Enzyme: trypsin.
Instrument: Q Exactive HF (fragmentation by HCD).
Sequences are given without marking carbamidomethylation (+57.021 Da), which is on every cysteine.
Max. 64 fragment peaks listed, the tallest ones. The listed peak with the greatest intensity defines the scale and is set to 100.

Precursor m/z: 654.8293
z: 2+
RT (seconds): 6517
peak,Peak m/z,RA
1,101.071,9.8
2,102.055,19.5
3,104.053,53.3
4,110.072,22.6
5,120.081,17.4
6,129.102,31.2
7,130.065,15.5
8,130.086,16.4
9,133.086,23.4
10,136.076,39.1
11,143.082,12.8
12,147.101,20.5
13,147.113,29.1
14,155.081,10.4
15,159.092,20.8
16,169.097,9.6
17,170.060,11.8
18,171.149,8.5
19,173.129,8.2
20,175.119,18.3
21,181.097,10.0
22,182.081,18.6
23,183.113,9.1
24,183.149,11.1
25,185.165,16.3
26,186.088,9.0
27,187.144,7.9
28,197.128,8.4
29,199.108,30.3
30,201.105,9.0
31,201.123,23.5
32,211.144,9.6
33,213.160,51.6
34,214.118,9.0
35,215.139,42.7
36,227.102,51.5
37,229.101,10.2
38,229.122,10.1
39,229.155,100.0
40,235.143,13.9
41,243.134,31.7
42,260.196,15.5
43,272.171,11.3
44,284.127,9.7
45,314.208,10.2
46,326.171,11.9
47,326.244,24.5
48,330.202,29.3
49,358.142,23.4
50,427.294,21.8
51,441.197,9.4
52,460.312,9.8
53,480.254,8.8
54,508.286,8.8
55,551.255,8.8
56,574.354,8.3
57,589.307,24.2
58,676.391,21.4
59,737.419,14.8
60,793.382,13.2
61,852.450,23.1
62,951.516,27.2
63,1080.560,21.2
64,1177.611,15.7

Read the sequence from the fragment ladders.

The neutral mass of the precursor (m/z 654.8293, 2+) is 1307.644 Da.

Starting from water plus a proton (19.018), the y series reads from the C-terminus:
y1 147.113: +128.095 = K
y2 260.196: +113.083 = L/I
y4 460.312: +200.116 = a gap that could be L/I + S, or T + V
y5 574.354: +114.042 = N
y6 737.419: +163.065 = Y
y7 852.450: +115.031 = D
y8 951.516: +99.066 = V
y9 1080.560: +129.044 = E
y10 1177.611: +97.051 = P
Difference between MH+ and the last y ion: 131.04 = M

In the b series, reading runs from the N-terminus and begins at a proton (1.007):
b2 229.101: +228.094 = a gap that could be D + L/I, or E + V, or M + P, or N + N
b3 358.142: +129.041 = E

Sequence with mass gaps: MPEVDYN<200.116>LK. L is written for L/I.

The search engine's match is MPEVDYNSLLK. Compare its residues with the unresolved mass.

- SL: calculated 200.116, observed 200.116
The peptide's calculated mass is 1307.643 Da.

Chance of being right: 0.99
Annotated peaks: {"imm. M": 104.053, "imm. Y": 136.076, "y(1)-H2O": 129.102, "y(1)": 147.113, "y(8)": 951.516, "y(10)^2": 589.307, "b(3)": 358.142, "y(7)": 852.450, "y(9)": 1080.560, "imm. E": 102.055, "y(1)-NH3": 130.086, "y(10)": 1177.611, "y(2)": 260.196, "y(6)": 737.419, "PEV internal": 326.171, "b(2)": 229.101, "SLL internal": 314.208, "y(4)": 460.312, "PEVD internal": 441.197, "a(2)": 201.105, "y(5)": 574.354}